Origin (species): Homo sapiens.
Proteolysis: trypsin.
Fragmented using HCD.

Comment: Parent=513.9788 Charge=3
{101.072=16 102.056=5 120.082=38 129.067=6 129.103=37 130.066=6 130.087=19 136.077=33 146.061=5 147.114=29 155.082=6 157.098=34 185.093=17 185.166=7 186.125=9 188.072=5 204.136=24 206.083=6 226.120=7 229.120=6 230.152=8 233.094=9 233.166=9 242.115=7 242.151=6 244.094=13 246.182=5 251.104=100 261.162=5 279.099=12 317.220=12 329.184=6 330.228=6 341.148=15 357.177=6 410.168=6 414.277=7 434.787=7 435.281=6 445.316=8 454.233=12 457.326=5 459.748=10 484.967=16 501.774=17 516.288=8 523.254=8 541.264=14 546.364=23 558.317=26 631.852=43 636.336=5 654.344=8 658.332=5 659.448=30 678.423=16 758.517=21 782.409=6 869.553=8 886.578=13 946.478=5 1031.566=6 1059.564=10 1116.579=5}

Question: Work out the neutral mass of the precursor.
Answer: Result 1538.915 Da; calc: (m/z − 1.00728) × 3.

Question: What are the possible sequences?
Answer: SPGADLLQVLTKAVK - secure

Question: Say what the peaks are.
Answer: 101.072 [imm Q] | 129.103 [y1-18] | 130.087 [y1-17] | 147.114 [y1] | 157.098 [a2] | 185.093 [b2] | 226.120 [int(PGA)] | 242.115 [b3] | 244.094 [int(GAD)] | 246.182 [y2] | 317.220 [y3] | 330.228 [y6^2+] | 341.148 [int(PGAD)] | 357.177 [int(GADL)] | 410.168 [b5-18] | 414.277 [int(LTKA)] | 434.787 [y8-18^2+] | 435.281 [y8-17^2+] | 445.316 [y4] | 454.233 [int(PGADL)] | 484.967 [y14^3+] | 523.254 [b6-18] | 541.264 [b6] | 546.364 [y5] | 636.336 [b7-18] | 654.344 [b7] | 659.448 [y6] | 678.423 [y13^2+] | 758.517 [y7] | 782.409 [b8] | 869.553 [y8-17] | 886.578 [y8]